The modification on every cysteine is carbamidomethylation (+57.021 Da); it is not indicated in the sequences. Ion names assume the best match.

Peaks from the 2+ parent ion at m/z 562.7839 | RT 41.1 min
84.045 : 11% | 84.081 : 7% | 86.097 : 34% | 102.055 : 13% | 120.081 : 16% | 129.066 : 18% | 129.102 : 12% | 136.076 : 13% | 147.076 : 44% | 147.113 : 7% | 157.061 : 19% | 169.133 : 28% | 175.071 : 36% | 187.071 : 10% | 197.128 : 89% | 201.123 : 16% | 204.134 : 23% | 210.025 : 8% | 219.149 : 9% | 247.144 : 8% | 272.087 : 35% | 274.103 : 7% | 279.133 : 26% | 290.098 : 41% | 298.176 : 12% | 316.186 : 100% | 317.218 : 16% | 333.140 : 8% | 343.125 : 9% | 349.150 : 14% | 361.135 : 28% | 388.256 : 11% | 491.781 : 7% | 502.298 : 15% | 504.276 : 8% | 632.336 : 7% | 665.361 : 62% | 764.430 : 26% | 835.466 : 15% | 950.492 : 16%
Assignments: 147.113 (y1); 204.134 (y2); 317.218 (y3); 388.256 (y4); 502.298 (y5); 665.361 (y6); 764.430 (y7); 835.466 (y8); 950.492 (y9); 175.071 (b2); 290.098 (b3); 361.135 (b4); 129.102 (y1-18); 157.061 (b2-18); 272.087 (b3-18); 343.125 (b4-18); 147.076 (a2); 333.140 (a4); 187.071 (int. DA); 274.103 (int. SDA); 349.150 (int. YNA); 84.081 (imm K-17); 86.097 (imm L/I); 136.076 (imm Y)
Sequence: SSDAVYNALGK - near certain
Elemental formula: C48H77N13O18; Error: +2.0 ppm; Share of listed intensity explained: 58%; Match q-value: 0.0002; Protein: Carbonic anhydrase (PLOB_00019838, A0ABN8NL57); Species: Porites lobata; Observed mass: 1123.553 Da

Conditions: organism=Porites lobata. Recorded for this sample: material: coral fragment; extract: host S9 post-mitochondrial protein fraction, tryptic digest. The digest was prepared with trypsin. Instrument: Q Exactive (fragmentation by HCD).